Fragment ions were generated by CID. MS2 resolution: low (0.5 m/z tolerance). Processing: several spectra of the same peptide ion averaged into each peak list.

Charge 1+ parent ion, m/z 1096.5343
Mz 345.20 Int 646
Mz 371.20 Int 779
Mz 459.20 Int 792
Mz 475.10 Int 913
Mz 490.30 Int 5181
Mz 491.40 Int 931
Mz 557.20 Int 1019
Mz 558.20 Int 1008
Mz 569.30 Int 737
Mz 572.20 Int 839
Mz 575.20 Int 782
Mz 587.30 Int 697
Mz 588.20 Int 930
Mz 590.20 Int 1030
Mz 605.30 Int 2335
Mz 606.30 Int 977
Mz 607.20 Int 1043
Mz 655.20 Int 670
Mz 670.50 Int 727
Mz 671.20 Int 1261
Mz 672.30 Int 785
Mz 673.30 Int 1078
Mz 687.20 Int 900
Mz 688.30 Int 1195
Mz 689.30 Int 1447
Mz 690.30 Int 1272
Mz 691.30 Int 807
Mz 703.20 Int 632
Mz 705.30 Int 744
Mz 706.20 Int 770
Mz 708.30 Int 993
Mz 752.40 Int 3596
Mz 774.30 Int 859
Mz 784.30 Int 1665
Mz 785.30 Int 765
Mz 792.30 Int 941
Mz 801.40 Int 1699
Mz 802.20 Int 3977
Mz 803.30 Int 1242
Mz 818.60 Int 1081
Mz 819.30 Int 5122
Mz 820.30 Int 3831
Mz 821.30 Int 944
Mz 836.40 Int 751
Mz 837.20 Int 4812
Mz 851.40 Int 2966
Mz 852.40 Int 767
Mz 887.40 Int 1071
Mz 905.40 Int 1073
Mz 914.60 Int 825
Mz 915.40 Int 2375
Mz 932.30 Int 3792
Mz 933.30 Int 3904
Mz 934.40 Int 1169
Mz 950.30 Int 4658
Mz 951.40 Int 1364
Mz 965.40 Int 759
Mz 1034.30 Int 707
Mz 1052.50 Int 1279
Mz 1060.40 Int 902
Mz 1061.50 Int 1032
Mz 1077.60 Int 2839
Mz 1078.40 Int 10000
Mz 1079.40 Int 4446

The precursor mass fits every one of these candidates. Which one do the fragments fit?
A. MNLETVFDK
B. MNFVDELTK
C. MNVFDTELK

C, peptide MNVFDTELK.

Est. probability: 0.99
Ion assignments: y4+ = 490.30 | y4+ M+1 = 491.40 | y5+ = 605.30 | y5+ M+1 = 606.30 | b5+ = 607.20 | b6+ = 708.30 | y6+ = 752.40 | b7-H2O+ = 819.30 | b7+ = 837.20 | y7+ = 851.40 | y7+ M+1 = 852.40 | b8-H2O+ = 932.30 | b8+ = 950.30 | b8+ M+1 = 951.40 | p-H2O+ = 1078.40